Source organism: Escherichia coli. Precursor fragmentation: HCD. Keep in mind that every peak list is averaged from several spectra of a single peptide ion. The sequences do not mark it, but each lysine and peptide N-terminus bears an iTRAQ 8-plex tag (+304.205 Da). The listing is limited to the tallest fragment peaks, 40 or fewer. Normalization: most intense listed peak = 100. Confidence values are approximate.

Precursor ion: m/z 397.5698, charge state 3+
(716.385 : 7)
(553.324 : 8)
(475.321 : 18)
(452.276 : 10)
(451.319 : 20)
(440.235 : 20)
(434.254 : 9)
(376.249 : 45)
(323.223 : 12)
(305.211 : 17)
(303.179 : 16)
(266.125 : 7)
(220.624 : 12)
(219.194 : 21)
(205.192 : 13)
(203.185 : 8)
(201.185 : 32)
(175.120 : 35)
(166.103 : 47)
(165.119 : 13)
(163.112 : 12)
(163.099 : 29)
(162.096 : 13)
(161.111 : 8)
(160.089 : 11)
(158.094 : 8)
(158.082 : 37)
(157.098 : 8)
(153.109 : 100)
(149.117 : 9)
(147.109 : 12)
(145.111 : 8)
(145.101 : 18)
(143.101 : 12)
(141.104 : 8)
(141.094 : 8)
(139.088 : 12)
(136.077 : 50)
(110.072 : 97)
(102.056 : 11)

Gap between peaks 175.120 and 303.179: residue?
The two peaks differ by 128.059; this matches glutamine (Q), residue mass 128.059.

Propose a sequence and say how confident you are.
1. AVYLHQR [99%]

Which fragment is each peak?
110.072 imm. H | 136.077 imm. Y | 376.249 b1 | 175.120 y1 | 440.235 y3 | 475.321 b2 | 305.211 whole tag | 303.179 y2 | 220.624 y3 2+ | 553.324 y4 | 158.094 y1-NH3 | 716.385 y5